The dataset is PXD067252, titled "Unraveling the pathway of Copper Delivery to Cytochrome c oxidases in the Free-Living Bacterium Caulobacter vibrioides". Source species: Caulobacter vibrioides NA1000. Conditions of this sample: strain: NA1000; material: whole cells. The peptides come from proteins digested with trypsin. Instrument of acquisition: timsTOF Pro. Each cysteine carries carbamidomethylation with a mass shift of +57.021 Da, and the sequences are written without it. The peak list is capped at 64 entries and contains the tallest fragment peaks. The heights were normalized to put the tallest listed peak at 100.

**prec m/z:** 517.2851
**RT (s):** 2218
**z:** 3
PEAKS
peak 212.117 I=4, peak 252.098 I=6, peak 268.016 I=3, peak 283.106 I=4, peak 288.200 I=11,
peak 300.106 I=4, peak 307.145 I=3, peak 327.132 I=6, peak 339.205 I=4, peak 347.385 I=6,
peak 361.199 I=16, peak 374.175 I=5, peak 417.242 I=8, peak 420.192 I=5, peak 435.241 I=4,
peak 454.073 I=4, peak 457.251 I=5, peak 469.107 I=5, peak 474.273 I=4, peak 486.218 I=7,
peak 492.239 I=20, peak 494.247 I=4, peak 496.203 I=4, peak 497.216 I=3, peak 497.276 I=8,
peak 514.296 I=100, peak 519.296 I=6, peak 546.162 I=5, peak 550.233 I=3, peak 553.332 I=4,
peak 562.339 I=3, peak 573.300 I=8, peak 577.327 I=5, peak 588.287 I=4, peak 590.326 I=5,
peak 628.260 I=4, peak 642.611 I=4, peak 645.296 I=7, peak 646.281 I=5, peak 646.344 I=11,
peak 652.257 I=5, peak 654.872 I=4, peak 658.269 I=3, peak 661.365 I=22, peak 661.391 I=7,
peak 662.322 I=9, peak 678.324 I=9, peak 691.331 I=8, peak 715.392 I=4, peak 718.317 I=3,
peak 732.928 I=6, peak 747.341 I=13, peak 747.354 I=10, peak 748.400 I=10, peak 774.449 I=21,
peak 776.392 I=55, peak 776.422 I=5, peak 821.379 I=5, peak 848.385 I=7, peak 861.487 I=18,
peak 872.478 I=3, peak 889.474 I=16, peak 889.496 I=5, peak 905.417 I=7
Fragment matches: 288.200: y2 +LR, 417.242: y3 +E, 514.296: y4 +P, 661.365: y5 +F, 774.449: y6 +L, 519.296: b4, 590.326: b5 +A, 776.392: b7 +GE, 889.474: b8 +L, 497.276: y4-NH3, 573.300: b5-NH3, 748.400: a7
Best match: KVYQAGELFPELR
Est. probability: 0.99
Modifications: none | Molecular formula: C72H112N18O20 | Intensity explained: 46% | Backbone bonds with an ion: 7 of 12 | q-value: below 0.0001 | Neutral mass: 1548.833 Da | Order not fixed by the main ion series: K1-Q4, G6-E7, L12-R13